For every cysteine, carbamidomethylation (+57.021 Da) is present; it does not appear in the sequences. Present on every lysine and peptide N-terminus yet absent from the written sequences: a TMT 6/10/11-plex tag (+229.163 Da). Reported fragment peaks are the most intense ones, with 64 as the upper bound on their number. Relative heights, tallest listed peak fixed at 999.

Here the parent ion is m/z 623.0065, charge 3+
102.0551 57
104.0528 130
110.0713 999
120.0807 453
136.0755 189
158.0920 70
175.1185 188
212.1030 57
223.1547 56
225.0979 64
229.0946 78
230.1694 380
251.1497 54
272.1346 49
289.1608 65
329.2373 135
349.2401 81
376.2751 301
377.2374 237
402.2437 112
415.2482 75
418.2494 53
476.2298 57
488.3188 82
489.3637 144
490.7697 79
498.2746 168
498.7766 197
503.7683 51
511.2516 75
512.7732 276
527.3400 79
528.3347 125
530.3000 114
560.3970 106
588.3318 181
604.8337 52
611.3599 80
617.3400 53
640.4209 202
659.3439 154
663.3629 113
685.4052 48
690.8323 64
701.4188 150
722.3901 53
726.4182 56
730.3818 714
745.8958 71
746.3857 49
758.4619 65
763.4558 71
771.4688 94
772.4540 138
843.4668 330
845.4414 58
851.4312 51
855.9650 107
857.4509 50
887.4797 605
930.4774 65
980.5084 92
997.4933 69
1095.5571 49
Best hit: FPGGLADHLAEQLGGR, 99%
Modifications: only the fixed ones
Calculated monoisotopic mass: 1865.9951 Da
Precursor mass error: +1.4 ppm
Cleavages seen: 12 of 15
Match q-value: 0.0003
Protein: DNA topoisomerase 4 subunit B (parE, A0A222EUF1)
Protein positions: 235-250
Protein's organism: Qipengyuania flava
Annotated peaks:
102.0551 57 imm(E)
104.0528 130 none
110.0713 999 imm(H)
120.0807 453 imm(F)
136.0755 189 none
158.0920 70 y1-NH3
175.1185 188 y1
212.1030 57 internal PGG
223.1547 56 internal HL-CO
225.0979 64 none
229.0946 78 none
230.1694 380 cleaved tag
251.1497 54 internal HL
272.1346 49 y3-NH3
289.1608 65 y3
329.2373 135 none
349.2401 81 a1
376.2751 301 none
377.2374 237 b1
402.2437 112 y4
415.2482 75 none
418.2494 53 none
476.2298 57 none
488.3188 82 none
489.3637 144 none
490.7697 79 y9++
498.2746 168 none
498.7766 197 none
503.7683 51 b8-H2O++
511.2516 75 internal PGGLAD
512.7732 276 b8++
527.3400 79 none
528.3347 125 none
530.3000 114 y5
560.3970 106 none
588.3318 181 b4
604.8337 52 b10++
611.3599 80 none
617.3400 53 none
640.4209 202 none
659.3439 154 y6
663.3629 113 none
685.4052 48 none
690.8323 64 none
701.4188 150 b5
722.3901 53 none
726.4182 56 none
730.3818 714 y7
745.8958 71 none
746.3857 49 none
758.4619 65 none
763.4558 71 none
771.4688 94 none
772.4540 138 b6
843.4668 330 y8
845.4414 58 none
851.4312 51 none
855.9650 107 none
857.4509 50 none
887.4797 605 b7
930.4774 65 none
980.5084 92 none
997.4933 69 none
1095.5571 49 y10

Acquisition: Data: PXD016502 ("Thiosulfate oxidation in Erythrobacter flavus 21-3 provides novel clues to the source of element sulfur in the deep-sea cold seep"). The sample originates from Qipengyuania flava. Sample details: strain: 21-3; genome: CP032228; material: cells; genotype: wild type; medium: 2216E marine broth in artificial seawater. Digestion was done with trypsin. Acquisition details: instrument Q Exactive Plus, fragmentation HCD.